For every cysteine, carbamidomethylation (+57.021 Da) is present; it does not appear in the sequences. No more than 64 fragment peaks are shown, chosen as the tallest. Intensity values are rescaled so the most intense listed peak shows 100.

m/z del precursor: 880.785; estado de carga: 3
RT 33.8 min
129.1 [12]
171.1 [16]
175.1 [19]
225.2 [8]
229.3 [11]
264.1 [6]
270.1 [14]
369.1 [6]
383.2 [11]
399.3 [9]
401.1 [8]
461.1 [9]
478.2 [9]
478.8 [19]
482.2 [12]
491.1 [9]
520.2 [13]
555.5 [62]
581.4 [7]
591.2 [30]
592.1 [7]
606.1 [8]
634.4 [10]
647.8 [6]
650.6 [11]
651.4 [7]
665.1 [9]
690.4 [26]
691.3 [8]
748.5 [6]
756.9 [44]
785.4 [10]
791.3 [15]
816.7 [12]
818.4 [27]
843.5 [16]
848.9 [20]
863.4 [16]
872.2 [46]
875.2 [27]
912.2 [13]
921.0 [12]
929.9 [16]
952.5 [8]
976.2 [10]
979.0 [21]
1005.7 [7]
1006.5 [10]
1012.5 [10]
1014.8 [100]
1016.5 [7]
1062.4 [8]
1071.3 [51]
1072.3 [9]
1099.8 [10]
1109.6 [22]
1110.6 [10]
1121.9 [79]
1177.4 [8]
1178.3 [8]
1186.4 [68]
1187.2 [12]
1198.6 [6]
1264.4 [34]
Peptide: LGVETIAVDRYENAPGHQVAHHAR (99%)
Modifications: none; Formula: C114H178N38O35; Theoretical neutral mass: 2639.3317 Da; Matched intensity: 69%; Bonds covered: 19 of 23; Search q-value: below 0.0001; Organism: Mycolicibacterium smegmatis; Precursor neutral mass: 2639.333 Da; Residues the ladder does not order: R10-E12, N13-A14, H22-A23
Interpreted peaks: y1 = 175.1 | y3 = 383.2 | y4 = 520.2 | y5 = 591.2 | y6 = 690.4 | y7 = 818.4 | y8++ = 478.2 | y9 = 1012.5 | y10 = 1109.6 | y10++ = 555.5 | y12++ = 647.8 | y15++ = 872.2 | y16++ = 929.9 | y17++ = 979.0 | y18++ = 1014.8 | y19++ = 1071.3 | y20++ = 1121.9 | y21++ = 1186.4 | y21+++ = 791.3 | y23++ = 1264.4 | b2 = 171.1 | b3 = 270.1 | b4 = 399.3 | b16++ = 843.5 | b17++ = 912.2 | b18++ = 976.2 | y18-H2O++ = 1005.7 | b5-H2O = 482.2 | b12-H2O++ = 665.1 | b19-H2O++ = 1016.5 | y5 iso1 = 592.1 | y6 iso1 = 691.3 | y10 iso1 = 1110.6

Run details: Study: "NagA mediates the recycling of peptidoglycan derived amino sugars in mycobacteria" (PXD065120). Sample organism: Mycolicibacterium smegmatis. Conditions of this sample: material: whole cells; medium: Middlebrook 7H9; time: mid-exponential phase (OD600 0.8); genotype: nagA deletion mutant. Digestion enzyme: trypsin. The measurements were made on Orbitrap Fusion. Low-resolution MS/MS; allow 0.5 m/z on fragment masses.